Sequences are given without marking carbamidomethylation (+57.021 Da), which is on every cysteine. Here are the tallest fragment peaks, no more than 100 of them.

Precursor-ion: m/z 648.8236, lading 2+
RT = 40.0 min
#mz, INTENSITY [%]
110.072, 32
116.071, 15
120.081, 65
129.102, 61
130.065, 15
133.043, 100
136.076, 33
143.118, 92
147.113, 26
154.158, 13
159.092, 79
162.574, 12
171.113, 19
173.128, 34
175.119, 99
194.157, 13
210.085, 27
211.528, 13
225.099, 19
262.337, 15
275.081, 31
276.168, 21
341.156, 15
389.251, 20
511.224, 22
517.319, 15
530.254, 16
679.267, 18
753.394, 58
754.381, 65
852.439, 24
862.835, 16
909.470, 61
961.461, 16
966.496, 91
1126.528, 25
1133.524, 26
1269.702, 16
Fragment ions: 133.04 [Imm-C(cam)], 136.08 [Imm-Y], 143.12 [a2], 171.11 [b2], 175.12 [y1], 275.08 [internal CGG], 276.17 [y2], 389.25 [y3], 753.39 [y6], 909.47 [y8], 966.50 [y9], 1126.53 [y10]
Match: GLCGGVNSYITR [99%]
Precursor mass error: +2.6 ppm; Matched intensity: 49%; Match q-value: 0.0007; Protein match: ATP synthase subunit gamma, mitochondrial (PHATRDRAFT_18398, B7FTE2); Protein's organism: Phaeodactylum tricornutum; Measured neutral mass: 1295.633 Da; Stretches of unproven order: G1-L2, G5-V6, N7-Y9

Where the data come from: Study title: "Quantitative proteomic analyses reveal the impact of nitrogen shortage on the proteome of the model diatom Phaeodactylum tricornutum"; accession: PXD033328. The sample is from Phaeodactylum tricornutum. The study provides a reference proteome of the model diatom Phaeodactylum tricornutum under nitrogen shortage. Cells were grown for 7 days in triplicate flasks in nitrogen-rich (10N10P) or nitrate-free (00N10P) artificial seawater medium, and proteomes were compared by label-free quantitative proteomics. Experimental condition: strain: Pt1 CCMP2561; material: cells; time: 7 days. Digestion was done with trypsin. The measurements used Q Exactive HF as the mass spectrometer and HCD for fragmentation.